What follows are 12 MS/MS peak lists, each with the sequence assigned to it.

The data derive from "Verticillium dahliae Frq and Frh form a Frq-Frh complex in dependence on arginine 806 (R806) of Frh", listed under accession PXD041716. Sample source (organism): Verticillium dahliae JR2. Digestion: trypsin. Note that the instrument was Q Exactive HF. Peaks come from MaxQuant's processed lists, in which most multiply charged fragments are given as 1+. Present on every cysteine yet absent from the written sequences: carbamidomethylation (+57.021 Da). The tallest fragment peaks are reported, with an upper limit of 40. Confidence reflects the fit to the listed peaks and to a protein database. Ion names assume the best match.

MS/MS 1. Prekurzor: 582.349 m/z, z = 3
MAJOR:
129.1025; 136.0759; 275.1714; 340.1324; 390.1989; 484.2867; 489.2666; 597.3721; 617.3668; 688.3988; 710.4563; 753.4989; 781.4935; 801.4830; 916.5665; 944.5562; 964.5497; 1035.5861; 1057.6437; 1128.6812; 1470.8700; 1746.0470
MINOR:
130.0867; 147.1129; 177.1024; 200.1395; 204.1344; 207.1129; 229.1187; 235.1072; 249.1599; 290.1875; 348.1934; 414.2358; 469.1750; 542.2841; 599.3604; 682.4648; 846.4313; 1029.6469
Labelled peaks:
ion	m/z
y_1 +K	147.1129
y_2 +G	204.1344
y_3 +A	275.1714
y_4 +D	390.1989
y_5 +V	489.2666
y_6 +K	617.3668
y_7 +A	688.3988
y_8 +I	801.4830
y_9 +Y	964.5497
y_10 +A	1035.5861
b_4	484.2867
b_5 +L	597.3721
b_6 +L	710.4563
b_7 +A	781.4935
b_8 +Y	944.5562
b_9 +I	1057.6437
b_10 +A	1128.6812
b_13 +KVD	1470.8700
y_1-H2O	129.1025
y_1-NH3	130.0867
b_5-H2O++	290.1875
a_6	682.4648
a_7	753.4989
a_8	916.5665
a_9	1029.6469
AK internal	200.1395
AY-CO internal	207.1129
LD internal	229.1187
AY internal	235.1072
LAY internal	348.1934
AKVD internal	414.2358
immonium Y	136.0759
Potential peptides:
  RVLDLLAYIAKVDAGK: 99%

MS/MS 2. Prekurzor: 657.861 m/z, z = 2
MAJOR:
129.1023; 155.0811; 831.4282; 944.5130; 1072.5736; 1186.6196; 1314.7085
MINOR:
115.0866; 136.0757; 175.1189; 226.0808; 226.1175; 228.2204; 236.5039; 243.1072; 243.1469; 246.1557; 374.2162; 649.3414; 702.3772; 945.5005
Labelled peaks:
ion	m/z
y_1 +R	175.1189
y_2 +A	246.1557
y_3 +Q	374.2162
y_6 +QSI	702.3772
y_7 +E	831.4282
y_8 +L	944.5130
y_9 +Q	1072.5736
y_10 +N	1186.6196
b_2 +KN	243.1469
b_2-NH3	226.1175
prec-NH3++	649.3414
prec	1314.7085
NQ internal	243.1072
Potential peptides:
  KNQLEQSIQAR: 99%

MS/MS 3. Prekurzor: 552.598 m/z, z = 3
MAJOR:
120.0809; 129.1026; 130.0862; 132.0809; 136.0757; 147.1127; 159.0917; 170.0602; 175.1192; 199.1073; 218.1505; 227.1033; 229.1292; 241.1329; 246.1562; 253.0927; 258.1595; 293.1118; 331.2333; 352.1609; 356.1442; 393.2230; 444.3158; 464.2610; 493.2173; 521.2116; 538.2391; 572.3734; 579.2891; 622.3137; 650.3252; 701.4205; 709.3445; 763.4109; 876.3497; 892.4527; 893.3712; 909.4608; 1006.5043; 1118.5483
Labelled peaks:
ion	m/z
y_1 +R	175.1192
y_2 +A	246.1562
y_3 +F	393.2230
y_4 +A	464.2610
y_5 +D	579.2891
y_6 +A	650.3252
y_7 +L	763.4109
y_8 +E	892.4527
y_10 +PE	1118.5483
b_4	538.2391
b_7 +PEE	893.3712
y_2-NH3	229.1292
a_2	258.1595
PE-CO internal	199.1073
PE internal	227.1033
DH internal	253.0927
VDH internal	352.1609
PEE internal	356.1442
immonium F	120.0809
immonium W	159.0917
Potential peptides:
  WVDHPEELADAFAR: 99%

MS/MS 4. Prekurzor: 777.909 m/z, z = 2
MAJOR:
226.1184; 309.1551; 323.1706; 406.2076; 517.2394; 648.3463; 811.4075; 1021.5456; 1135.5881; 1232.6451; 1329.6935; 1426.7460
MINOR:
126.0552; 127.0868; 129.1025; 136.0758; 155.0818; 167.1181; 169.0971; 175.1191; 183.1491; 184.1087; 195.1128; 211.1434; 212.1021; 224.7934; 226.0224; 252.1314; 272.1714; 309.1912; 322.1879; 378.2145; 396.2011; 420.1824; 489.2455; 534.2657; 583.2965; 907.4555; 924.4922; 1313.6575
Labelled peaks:
ion	m/z
y_1 +R	175.1191
y_2 +F	322.1879
y_5 +PTQ	648.3463
y_6 +Y	811.4075
y_7 +L	924.4922
y_8 +P	1021.5456
y_9 +N	1135.5881
y_10 +P	1232.6451
y_11 +P	1329.6935
y_12 +P	1426.7460
b_3 +AGP	226.1184
b_4 +P	323.1706
b_6 +PN	534.2657
b_6-NH3	517.2394
GP-CO internal	127.0868
GP internal	155.0818
PP-CO internal	167.1181
PL-CO internal	183.1491
PN-CO internal	184.1087
PP internal	195.1128
PL internal	211.1434
PN internal	212.1021
PPN internal	309.1551
PPPN internal	406.2076
immonium Y	136.0758
Potential peptides:
  AGPPPNPLYPTQFR: 99%

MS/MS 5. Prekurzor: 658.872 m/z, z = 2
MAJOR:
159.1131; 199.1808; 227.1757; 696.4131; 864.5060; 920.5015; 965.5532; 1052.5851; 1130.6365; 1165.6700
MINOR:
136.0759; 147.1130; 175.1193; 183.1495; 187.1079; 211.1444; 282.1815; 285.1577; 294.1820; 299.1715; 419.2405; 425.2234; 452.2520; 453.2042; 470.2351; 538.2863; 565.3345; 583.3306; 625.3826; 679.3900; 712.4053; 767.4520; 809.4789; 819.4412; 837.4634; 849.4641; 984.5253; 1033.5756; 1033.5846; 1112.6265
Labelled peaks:
ion	m/z
y_1 +K	147.1130
y_2 +F	294.1820
y_4 +SA	452.2520
y_5 +I	565.3345
y_6 +F	712.4053
y_7 +H	849.4641
y_8 +A	920.5015
y_9 +L	1033.5846
y_10 +P	1130.6365
b_2 +SV	187.1079
y_10-H2O	1112.6265
a_2	159.1131
PL-CO internal	183.1495
PL internal	211.1444
PLA internal	282.1815
PLAH internal	419.2405
PLAHFI internal	679.3900
Potential peptides:
  SVPLAHFISAFK: 99%

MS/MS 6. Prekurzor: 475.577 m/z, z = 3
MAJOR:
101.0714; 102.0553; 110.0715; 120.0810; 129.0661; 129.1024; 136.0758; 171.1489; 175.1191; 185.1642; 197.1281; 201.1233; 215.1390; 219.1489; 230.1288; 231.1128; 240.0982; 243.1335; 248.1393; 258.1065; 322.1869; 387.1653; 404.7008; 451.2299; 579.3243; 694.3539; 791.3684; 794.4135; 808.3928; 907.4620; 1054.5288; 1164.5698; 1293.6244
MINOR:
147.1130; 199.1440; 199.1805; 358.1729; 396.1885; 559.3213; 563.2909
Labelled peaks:
ion	m/z
y_1 +R	175.1191
y_2 +F	322.1869
y_3 +E	451.2299
y_4 +K	579.3243
y_5 +D	694.3539
y_6 +N	808.3928
y_6++	404.7008
y_7 +V	907.4620
y_8 +F	1054.5288
b_2 +LE	243.1335
y_6-NH3	791.3684
y_6-NH3++	396.1885
y_9-H2O	1164.5698
y_10-H2O	1293.6244
a_2	215.1390
EQ-H2O internal	240.0982
EQ internal	258.1065
NDK internal	358.1729
immonium Q	101.0714
immonium E	102.0553
immonium F	120.0810
Potential peptides:
  LEQFVNDKEFR: 99%

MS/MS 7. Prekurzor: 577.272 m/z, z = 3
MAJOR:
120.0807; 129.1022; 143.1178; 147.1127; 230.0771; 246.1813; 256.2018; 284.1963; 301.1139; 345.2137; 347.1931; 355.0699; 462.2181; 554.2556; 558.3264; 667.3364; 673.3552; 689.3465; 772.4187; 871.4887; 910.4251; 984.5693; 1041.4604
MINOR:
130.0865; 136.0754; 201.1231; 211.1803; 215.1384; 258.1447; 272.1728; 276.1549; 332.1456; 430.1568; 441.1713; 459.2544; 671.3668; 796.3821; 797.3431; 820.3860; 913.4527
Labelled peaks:
ion	m/z
y_1 +K	147.1127
y_2 +E	276.1549
y_3 +A	347.1931
y_4 +D	462.2181
y_6 +IN	689.3465
y_7 +M	820.3860
b_2 +LS	201.1231
b_5 +SHE	554.2556
b_6 +I	667.3364
b_7 +E	796.3821
b_8 +N	910.4251
b_9 +M	1041.4604
y_1-H2O	129.1022
y_1-NH3	130.0865
y_2-H2O	258.1447
NDA internal	301.1139
NDAE internal	430.1568
SSHE internal	441.1713
Potential peptides:
  LSSHEIENMINDAEK: 99%

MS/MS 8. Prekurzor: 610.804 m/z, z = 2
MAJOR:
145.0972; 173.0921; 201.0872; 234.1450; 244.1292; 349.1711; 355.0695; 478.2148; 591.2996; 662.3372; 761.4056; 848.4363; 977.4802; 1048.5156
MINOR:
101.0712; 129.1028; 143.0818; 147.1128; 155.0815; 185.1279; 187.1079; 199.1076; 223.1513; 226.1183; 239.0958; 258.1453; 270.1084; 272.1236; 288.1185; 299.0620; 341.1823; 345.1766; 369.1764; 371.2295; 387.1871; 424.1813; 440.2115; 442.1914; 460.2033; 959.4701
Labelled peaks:
ion	m/z
y_1 +K	147.1128
y_2 +S	234.1450
y_3 +D	349.1711
y_4 +E	478.2148
y_5 +I	591.2996
y_6 +A	662.3372
y_7 +V	761.4056
y_8 +S	848.4363
y_9 +E	977.4802
y_10 +A	1048.5156
b_2 +TA	173.0921
b_3 +A	244.1292
b_5 +ES	460.2033
y_1-H2O	129.1028
y_9-H2O	959.4701
b_2-H2O	155.0815
b_3-H2O	226.1183
b_5-H2O	442.1914
a_2	145.0972
AA internal	143.0818
AI internal	185.1279
SV internal	187.1079
AE internal	201.0872
SVA internal	258.1453
AES-H2O internal	270.1084
AAE internal	272.1236
AES internal	288.1185
SVAI internal	371.2295
AESV internal	387.1871
Potential peptides:
  TAAESVAIEDSK: 99%

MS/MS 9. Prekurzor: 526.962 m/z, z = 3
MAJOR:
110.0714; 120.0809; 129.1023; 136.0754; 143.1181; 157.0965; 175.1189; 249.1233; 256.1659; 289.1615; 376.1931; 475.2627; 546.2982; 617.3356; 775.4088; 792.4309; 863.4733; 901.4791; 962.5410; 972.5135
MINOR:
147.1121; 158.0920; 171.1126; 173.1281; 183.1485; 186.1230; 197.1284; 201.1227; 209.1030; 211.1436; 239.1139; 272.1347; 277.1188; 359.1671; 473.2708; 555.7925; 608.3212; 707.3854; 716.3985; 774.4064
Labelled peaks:
ion	m/z
y_1 +R	175.1189
y_3 +GG	289.1615
y_4 +S	376.1931
y_5 +V	475.2627
y_6 +A	546.2982
y_7 +A	617.3356
y_8 +V	716.3985
y_10 +NA	901.4791
y_11 +A	972.5135
b_2 +GV	157.0965
b_3 +V	256.1659
b_8	792.4309
b_9 +A	863.4733
b_10 +V	962.5410
y_1-NH3	158.0920
y_3-NH3	272.1347
y_4-NH3	359.1671
b_8-NH3	775.4088
a_2	129.1023
AV-CO internal	143.1181
AV internal	171.1126
HA internal	209.1030
TH internal	239.1139
immonium H	110.0714
Potential peptides:
  GVVLTHANAVAAVSGGR: 99%

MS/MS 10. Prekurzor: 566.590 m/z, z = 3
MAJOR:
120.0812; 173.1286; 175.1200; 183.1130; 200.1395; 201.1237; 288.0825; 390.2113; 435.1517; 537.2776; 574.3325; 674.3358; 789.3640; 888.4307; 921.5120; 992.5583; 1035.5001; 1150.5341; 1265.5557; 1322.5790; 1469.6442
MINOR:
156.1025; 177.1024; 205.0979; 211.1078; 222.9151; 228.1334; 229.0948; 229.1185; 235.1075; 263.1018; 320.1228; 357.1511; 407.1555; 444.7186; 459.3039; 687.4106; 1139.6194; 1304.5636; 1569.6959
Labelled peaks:
ion	m/z
y_1 +R	175.1200
y_4 +GGT	390.2113
y_5 +F	537.2776
y_6 +H	674.3358
y_7 +D	789.3640
y_8 +V	888.4307
y_8++	444.7186
y_9 +F	1035.5001
y_10 +D	1150.5341
y_11 +D	1265.5557
y_12 +G	1322.5790
y_13 +F	1469.6442
b_2 +EV	229.1185
y_12-H2O	1304.5636
b_2-H2O	211.1078
a_2	201.1237
FG-CO internal	177.1024
FG internal	205.0979
DF-CO internal	235.1075
DF internal	263.1018
GDD internal	288.0825
FGD internal	320.1228
FGDD internal	435.1517
immonium F	120.0812
Potential peptides:
  EVFGDDFVDHFGGTR: 99%

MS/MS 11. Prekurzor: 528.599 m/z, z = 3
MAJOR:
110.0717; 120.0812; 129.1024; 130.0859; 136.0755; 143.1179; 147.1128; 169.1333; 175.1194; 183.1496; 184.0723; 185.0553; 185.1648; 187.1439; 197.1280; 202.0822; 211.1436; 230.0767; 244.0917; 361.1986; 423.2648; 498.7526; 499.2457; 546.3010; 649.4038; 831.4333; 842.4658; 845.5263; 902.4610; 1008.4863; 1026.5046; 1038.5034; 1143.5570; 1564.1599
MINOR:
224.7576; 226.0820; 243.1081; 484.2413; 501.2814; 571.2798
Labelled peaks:
ion	m/z
y_1 +K	147.1128
y_4 +HYV	546.3010
y_7 +GID	831.4333
y_8 +A	902.4610
b_2 +ND	230.0767
y_1-H2O	129.1024
y_1-NH3	130.0859
a_2	202.0822
immonium H	110.0717
immonium Y	136.0755
Potential peptides:
  NDPINQAGIDHYVK: 90%

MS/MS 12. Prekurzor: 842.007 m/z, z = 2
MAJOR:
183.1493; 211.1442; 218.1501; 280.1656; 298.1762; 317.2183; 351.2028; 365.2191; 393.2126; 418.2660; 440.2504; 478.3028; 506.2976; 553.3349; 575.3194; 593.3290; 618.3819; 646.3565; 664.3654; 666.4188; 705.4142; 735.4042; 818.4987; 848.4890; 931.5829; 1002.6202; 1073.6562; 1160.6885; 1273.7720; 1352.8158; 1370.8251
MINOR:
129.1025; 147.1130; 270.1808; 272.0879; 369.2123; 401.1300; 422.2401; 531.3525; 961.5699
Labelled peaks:
ion	m/z
y_1 +K	147.1130
y_2 +A	218.1501
y_3 +V	317.2183
y_4 +T	418.2660
y_5 +L	531.3525
y_6 +S	618.3819
y_7 +S	705.4142
y_8 +L	818.4987
y_9 +L	931.5829
y_10 +A	1002.6202
y_11 +A	1073.6562
y_12 +S	1160.6885
y_13 +L	1273.7720
y_14 +P	1370.8251
y_1-H2O	129.1025
y_14-H2O	1352.8158
b_4-NH3	393.2126
b_5-NH3	506.2976
b_6-NH3	593.3290
b_7-NH3	664.3654
b_8-NH3	735.4042
b_9-NH3	848.4890
b_10-NH3	961.5699
LP-CO internal	183.1493
LP internal	211.1442
PLS-H2O internal	280.1656
PLS internal	298.1762
PLSA internal	369.2123
PLSAA internal	440.2504
PLSAAL internal	553.3349
Potential peptides:
  QALPLSAALLSSLTVAK: 99%